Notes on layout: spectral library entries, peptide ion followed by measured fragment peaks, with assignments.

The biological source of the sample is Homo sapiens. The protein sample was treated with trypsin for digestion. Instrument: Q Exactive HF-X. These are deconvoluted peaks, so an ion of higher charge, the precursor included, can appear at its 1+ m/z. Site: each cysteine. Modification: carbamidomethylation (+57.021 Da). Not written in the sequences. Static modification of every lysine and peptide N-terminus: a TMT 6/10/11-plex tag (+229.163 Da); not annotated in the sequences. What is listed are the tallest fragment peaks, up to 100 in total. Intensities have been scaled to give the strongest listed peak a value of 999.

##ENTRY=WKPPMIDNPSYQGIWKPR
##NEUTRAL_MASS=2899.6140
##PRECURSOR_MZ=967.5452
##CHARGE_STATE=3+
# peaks
1) (112.087 19) <immonium R-NH3>
2) (136.076 57) <immonium Y>
3) (155.126 25)
4) (156.123 23)
5) (157.098 18) <internal-PS-CO>
6) (158.136 25)
7) (167.082 36) <internal-PS-H2O>
8) (173.150 67)
9) (175.119 64) <y1>
10) (175.157 32)
11) (176.160 54)
12) (185.092 33) <internal-PS>
13) (186.153 36)
14) (188.160 41)
15) (212.103 24) <internal-NP>
16) (229.101 31) <internal-PM>
17) (229.167 25)
18) (230.171 999) <intact tag>
19) (248.181 18)
20) (255.146 33) <y2-NH3>
21) (272.172 199) <y2>
22) (313.245 73)
23) (326.154 38) <internal-PPM>
24) (330.271 28)
25) (348.152 19)
26) (386.261 53)
27) (387.256 213) <b2++>
28) (411.243 25)
29) (416.250 203) <b1>
30) (433.277 56)
31) (439.238 33) <internal-PPMI>
32) (455.319 47) <internal-KP>
33) (457.213 23) <internal-PMID>
34) (544.346 60) <internal-WK>
35) (554.265 87) <internal-PPMID>
36) (612.404 27) <y3-NH3>
37) (616.382 84)
38) (618.394 33)
39) (619.391 47)
40) (629.431 66) <y3>
41) (668.309 58) <internal-PPMIDN>
42) (714.451 37) <internal-GIWK>
43) (745.514 214) <a2>
44) (773.510 372) <b2>
45) (798.485 29) <y4-NH3>
46) (815.511 159) <y4>
47) (842.511 19)
48) (842.567 28) <a3>
49) (870.562 57) <b3>
50) (911.519 26)
51) (928.595 50) <y5>
52) (939.620 50)
53) (985.616 207) <y6>
54) (1022.657 48)
55) (1070.661 181) <a5>
56) (1096.652 26) <y7-NH3>
57) (1097.656 49)
58) (1098.656 300) <b5>
59) (1113.676 152) <y7>
60) (1169.642 26)
61) (1183.744 70) <a6>
62) (1189.659 27)
63) (1211.741 102) <b6>
64) (1228.763 48)
65) (1254.785 20)
66) (1276.739 144) <y8>
67) (1303.701 48)
68) (1326.767 551) <b7>
69) (1363.767 107) <y9>
70) (1364.243 26)
71) (1395.787 20)
72) (1412.815 60) <a8>
73) (1417.739 24)
74) (1423.786 49) <b8-NH3>
75) (1440.811 441) <b8>
76) (1443.802 52) <y10-NH3>
77) (1460.824 425) <y10>
78) (1537.865 33) <b9>
79) (1557.843 56) <y11-NH3>
80) (1574.867 242) <y11>
81) (1579.874 25)
82) (1589.861 22)
83) (1606.881 91) <b10-H2O>
84) (1624.896 74) <b10>
85) (1689.895 67) <y12>
86) (1769.945 27) <b11-H2O>
87) (1802.975 19) <y13>
88) (1803.983 27) <y13 13C>
89) (1935.029 22)
90) (1972.003 37)
91) (1973.039 33) <b13>
92) (2031.069 58) <y15>
93) (2111.103 37) <y16-NH3>
94) (2128.126 244) <y16>
95) (2485.379 41) <y17>
96) (2743.500 157)
97) (2746.508 75)
98) (2865.594 20)
99) (2883.607 96)
100) (2900.629 383) <parent>
$$$$
Estimated probability: 99%

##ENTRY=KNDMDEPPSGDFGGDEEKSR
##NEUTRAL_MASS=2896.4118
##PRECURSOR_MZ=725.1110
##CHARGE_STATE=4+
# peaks
1) (102.055 131) <immonium E>
2) (110.072 168)
3) (120.081 94) <immonium F>
4) (136.076 77)
5) (157.098 29)
6) (158.093 47) <y1-NH3>
7) (169.134 235)
8) (173.150 52)
9) (175.119 143) <y1>
10) (176.160 30)
11) (181.061 38)
12) (181.098 33)
13) (186.088 31)
14) (197.129 76)
15) (199.072 62)
16) (199.108 35)
17) (209.093 39)
18) (214.072 61)
19) (217.083 52)
20) (226.083 42)
21) (227.067 100)
22) (230.067 37)
23) (230.171 593) <intact tag>
24) (243.135 61)
25) (244.094 42)
26) (245.078 83)
27) (248.182 31)
28) (252.098 41)
29) (254.151 37)
30) (313.245 45)
31) (315.131 34)
32) (343.151 121)
33) (356.110 33)
34) (357.142 67) <internal-PSGD>
35) (367.730 38)
36) (376.277 173)
37) (376.735 37)
38) (437.235 33)
39) (447.314 46)
40) (454.195 96) <internal-PPSGD>
41) (459.314 61)
42) (470.153 30)
43) (472.194 179)
44) (518.351 39)
45) (541.191 70)
46) (559.436 31) <a1>
47) (571.263 59)
48) (587.430 43) <b1>
49) (588.358 58)
50) (615.405 426)
51) (619.411 72) <y3>
52) (659.373 30)
53) (687.425 57)
54) (693.369 33) <b8++>
55) (744.515 61)
56) (748.455 71) <y4>
57) (752.464 51)
58) (755.390 34)
59) (758.464 32)
60) (809.466 39)
61) (816.501 647) <b3>
62) (829.500 46)
63) (856.439 37)
64) (877.497 275) <y5>
65) (908.448 34) <b19+++>
66) (947.540 43) <b4>
67) (990.584 46)
68) (1035.489 40)
69) (1062.568 999) <b5>
70) (1098.516 56)
71) (1106.565 77) <y8>
72) (1163.616 172) <a6>
73) (1191.611 523) <b6>
74) (1253.636 481) <y9>
75) (1288.666 153) <b7>
76) (1293.665 96)
77) (1321.752 52)
78) (1426.688 31)
79) (1431.769 54)
80) (1449.792 630)
81) (1450.222 491)
82) (1450.507 45)
83) (1454.651 31)
84) (1513.718 119)
85) (1530.895 53)
86) (1550.701 68)
87) (1609.778 36) <y13>
88) (1610.773 407)
89) (1645.800 145)
90) (1693.959 66)
91) (1707.826 468)
92) (1795.004 49)
93) (1818.858 93)
94) (1835.866 40) <y15>
95) (1909.088 37)
96) (1953.076 159)
97) (2416.382 89)
98) (2724.293 79)
99) (2742.309 318)
100) (2880.416 94)
$$$$
Estimated probability: 99%